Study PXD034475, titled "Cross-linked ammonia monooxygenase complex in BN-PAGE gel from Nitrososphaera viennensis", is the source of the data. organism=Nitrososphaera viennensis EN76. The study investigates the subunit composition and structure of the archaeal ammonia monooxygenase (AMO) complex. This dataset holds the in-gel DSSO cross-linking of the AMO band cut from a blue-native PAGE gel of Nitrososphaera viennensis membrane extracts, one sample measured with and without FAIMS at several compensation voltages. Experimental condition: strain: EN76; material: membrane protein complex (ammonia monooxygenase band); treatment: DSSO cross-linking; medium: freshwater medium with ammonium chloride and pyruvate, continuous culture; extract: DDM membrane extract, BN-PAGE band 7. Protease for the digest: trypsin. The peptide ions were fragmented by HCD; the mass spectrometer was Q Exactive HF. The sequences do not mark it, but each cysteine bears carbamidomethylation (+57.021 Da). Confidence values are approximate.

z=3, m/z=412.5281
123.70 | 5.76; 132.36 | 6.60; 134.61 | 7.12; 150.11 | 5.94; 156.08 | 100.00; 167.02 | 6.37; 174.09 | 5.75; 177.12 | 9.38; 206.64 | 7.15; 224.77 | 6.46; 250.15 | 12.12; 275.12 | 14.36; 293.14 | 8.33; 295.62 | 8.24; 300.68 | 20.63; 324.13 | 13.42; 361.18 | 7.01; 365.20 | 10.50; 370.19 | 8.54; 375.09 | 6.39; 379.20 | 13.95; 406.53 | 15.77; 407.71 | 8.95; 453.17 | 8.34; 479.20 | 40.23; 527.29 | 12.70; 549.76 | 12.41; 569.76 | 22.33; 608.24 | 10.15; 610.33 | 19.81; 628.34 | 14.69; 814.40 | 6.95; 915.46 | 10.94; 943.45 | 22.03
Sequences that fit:
1. PVRSSTEGEHH	high
Modified residues: none
Mass error: -5.3 ppm
Share of listed intensity explained: 75%
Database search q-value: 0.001
Cleavage: one end was not made by the enzyme
Order not shown by the fragments: V2-R3
Fragment assignments: 156.08 [y1+], 293.14 [y2+], 479.20 [y4+], 608.24 [y5+], 569.76 [y10++], 177.12 [b3++], 527.29 [b5+], 628.34 [b6+], 379.20 [b7++], 814.40 [b8+], 407.71 [b8++], 943.45 [b9+], 275.12 [y2-H2O+], 295.62 [y5-H2O++], 610.33 [b6-H2O+], 370.19 [b7-H2O++], 915.46 [a9+], 406.53 [p-H2O+++], 324.13 [int GEH], 453.17 [int EGEH]